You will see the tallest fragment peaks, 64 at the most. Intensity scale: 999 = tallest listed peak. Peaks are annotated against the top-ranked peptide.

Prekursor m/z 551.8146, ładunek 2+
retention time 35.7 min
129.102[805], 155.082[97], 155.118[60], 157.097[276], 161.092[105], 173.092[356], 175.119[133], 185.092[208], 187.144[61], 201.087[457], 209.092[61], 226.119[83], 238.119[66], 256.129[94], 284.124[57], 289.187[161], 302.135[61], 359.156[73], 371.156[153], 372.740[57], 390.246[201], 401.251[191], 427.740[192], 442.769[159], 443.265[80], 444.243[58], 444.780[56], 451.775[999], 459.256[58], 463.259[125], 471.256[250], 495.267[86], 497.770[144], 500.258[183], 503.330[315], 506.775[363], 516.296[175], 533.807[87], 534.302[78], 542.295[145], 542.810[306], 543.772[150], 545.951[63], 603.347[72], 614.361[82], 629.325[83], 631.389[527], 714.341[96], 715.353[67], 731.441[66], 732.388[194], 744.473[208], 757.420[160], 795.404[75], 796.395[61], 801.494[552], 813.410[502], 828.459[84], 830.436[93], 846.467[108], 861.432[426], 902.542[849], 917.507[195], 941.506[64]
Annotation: {"y1 +R": 175.119, "y3 +SK": 390.246, "y4 +L": 503.330, "y5 +Q": 631.389, "y6 +L": 744.473, "y6^2+": 372.740, "y7 +G": 801.494, "y7^2+": 401.251, "y8 +T": 902.542, "y8^2+": 451.775, "y9^2+ +E": 516.296, "b2 +AE": 201.087, "b3 +T": 302.135, "b4 +G": 359.156, "y5-17": 614.361, "y8-18^2+": 442.769, "y8-17^2+": 443.265, "b3-18": 284.124, "a2": 173.092, "prec-18^2+": 542.810}
Top hit: AETGLQLSKR
Chance of being right: 0.99
Molecular formula: C46H83N15O16
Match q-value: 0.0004
Protein match: Acyl-CoA dehydrogenase family member 11 (ACAD11, Q709F0)
Taxon: Homo sapiens
Precursor neutral mass: 1101.615 Da
Likely co-fragmented peptide: SPADKTNVKAA [z=2] - y2 161.092, b2 185.092, b3 256.129, y3 289.187, b4 371.156, y6 603.347, b7 714.341, y7 731.441, b8 813.410, y8 846.467, y9 917.507, b9 941.506

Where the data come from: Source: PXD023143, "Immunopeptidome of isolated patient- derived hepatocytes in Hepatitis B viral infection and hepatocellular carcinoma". The sample originates from Homo sapiens. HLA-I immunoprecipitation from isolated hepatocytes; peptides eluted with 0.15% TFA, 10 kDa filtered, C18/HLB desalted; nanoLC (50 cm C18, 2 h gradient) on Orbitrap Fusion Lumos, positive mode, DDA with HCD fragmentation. Experimental condition: extract: HLA-I bound peptides (immunoprecipitation). Which protease was used? None; the peptides were measured undigested. MS2 spectra: HCD, acquired on Orbitrap Fusion Lumos.